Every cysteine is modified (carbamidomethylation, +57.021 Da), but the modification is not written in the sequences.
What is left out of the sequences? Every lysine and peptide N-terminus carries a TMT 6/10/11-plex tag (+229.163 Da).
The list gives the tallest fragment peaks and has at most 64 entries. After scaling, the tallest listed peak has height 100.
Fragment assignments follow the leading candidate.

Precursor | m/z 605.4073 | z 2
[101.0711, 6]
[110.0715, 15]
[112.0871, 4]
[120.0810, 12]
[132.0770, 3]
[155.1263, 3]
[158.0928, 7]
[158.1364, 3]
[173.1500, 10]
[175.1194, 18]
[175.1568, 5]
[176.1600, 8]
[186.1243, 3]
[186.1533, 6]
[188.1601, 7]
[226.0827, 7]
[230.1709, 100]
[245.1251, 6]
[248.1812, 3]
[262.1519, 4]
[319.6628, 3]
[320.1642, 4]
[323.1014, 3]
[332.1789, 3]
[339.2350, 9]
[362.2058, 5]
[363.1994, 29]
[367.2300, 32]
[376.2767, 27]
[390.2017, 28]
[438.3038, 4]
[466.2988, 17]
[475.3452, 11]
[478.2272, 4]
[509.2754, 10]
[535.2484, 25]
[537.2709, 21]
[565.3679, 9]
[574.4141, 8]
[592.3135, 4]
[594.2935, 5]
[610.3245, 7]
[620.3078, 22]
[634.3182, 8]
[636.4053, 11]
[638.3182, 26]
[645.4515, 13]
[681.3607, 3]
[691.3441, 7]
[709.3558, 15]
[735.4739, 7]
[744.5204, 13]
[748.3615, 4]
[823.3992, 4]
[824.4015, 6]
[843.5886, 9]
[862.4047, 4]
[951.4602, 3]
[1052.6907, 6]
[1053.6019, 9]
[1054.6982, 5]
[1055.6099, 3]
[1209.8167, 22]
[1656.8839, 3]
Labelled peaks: {"y1": 376.2767, "y2": 475.3452, "y3": 574.4141, "y4": 645.4515, "y5": 744.5204, "y6": 843.5886, "b1": 367.2300, "b2": 466.2988, "b3": 565.3679, "b4": 636.4053, "b5": 735.4739, "a1": 339.2350, "a2": 438.3038, "precursor": 1209.8167, "imm H": 110.0715, "tag ion": 230.1709}
Assignment: HVVAVVK [secure, 99%]
Mods: only the fixed ones
Calculated monoisotopic mass: 1208.8011 Da
Explained intensity: 44%
Bonds covered: 6 of 6
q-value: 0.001
From protein: DDB1- and CUL4-associated factor 13 (DCAF13, Q9NV06)
Protein positions: 439-445
Taxon: Homo sapiens
Order not fixed by the main ion series: none

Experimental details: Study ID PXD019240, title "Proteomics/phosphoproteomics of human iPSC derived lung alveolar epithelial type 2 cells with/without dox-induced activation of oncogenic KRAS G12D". The sample material stems from Homo sapiens. Experimental condition: strain: iPSC line with NKX2-1 GFP and SFTPC tdTomato reporters; material: iPSC-derived alveolar epithelial type 2 cells; genotype: doxycycline-inducible KRAS G12D in AAVS1; extract: whole proteome; tmt mix: doxycycline vs vehicle. For digestion, trypsin was used. The spectra were recorded on Q Exactive HF-X. Peaks come from MaxQuant's processed lists, in which most multiply charged fragments are given as 1+.